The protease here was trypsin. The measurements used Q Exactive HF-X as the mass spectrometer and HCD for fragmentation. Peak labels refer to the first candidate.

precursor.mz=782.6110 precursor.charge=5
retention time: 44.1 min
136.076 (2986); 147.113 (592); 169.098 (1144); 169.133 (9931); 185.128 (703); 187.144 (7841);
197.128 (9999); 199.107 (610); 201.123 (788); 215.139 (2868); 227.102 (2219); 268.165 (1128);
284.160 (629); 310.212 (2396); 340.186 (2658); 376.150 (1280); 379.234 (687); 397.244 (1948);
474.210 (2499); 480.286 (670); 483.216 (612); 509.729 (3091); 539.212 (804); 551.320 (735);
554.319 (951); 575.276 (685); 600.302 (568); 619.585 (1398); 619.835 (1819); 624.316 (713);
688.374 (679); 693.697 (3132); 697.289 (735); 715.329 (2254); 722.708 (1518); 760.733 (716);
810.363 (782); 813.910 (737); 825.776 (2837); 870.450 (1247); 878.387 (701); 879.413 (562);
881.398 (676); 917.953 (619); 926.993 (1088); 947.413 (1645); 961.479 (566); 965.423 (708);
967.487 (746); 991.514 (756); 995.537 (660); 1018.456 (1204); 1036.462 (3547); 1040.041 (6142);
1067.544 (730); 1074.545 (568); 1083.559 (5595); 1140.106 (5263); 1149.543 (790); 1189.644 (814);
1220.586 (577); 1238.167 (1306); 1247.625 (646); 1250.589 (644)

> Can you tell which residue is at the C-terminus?
Lysine, symbol K.

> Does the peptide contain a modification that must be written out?
Yes (acetylation on K27).

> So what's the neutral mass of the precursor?
Evaluating 5 × (m/z − 1.00728) gives 3908.019 Da.

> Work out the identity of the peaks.
* 147.113 = y1
* 480.286 = y4
* 551.320 = y5
* 688.374 = y6
* 995.537 = y8
* 1247.625 = y10
* 624.316 = y10(2+)
* 813.910 = y13(2+)
* 870.450 = y14(2+)
* 926.993 = y15(2+)
* 991.514 = y16(2+)
* 1040.041 = y17(2+)
* 693.697 = y17(3+)
* 1083.559 = y18(2+)
* 722.708 = y18(3+)
* 1140.106 = y19(2+)
* 1189.644 = y20(2+)
* 1238.167 = y21(2+)
* 825.776 = y21(3+)
* 215.139 = b2
* 554.319 = b5
* 1250.589 = b11
* 1074.545 = b28(3+)
* 197.128 = b2-H2O
* 187.144 = a2
* 169.098 = int. AP
* 185.128 = int. AL
* 199.107 = int. PE-CO
* 201.123 = int. IS
* 227.102 = int. PE
* 268.165 = int. APV
* 310.212 = int. PVI
* 340.186 = int. LPE
* 376.150 = int. PYD
* 397.244 = int. PVIS
* 539.212 = int. PYDY
* 600.302 = int. PELPY
* 715.329 = int. PELPYD
* 136.076 = immonium Y

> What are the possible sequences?
TLPELPYDYSALAPVISPEIIELHHDK[+42.0106]HHAAYVK
Match probability: 0.99

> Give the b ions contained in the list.
b2, b5, b11 and b28.

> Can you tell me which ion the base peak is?
The ion at m/z 197.128 is b2-H2O, corresponding to the first 2 residues (TL), charge 1+ after loss of water.

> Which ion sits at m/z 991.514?
For m/z 991.514, the assignment is y16(2+): the last 16 residues (EIIELHHDKHHAAYVK), charge 2+.

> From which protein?
Superoxide dismutase [Fe-Zn] 1 (sodF1, O51917), residues 5 to 38; the same sequence is also encoded elsewhere (other genes: 1).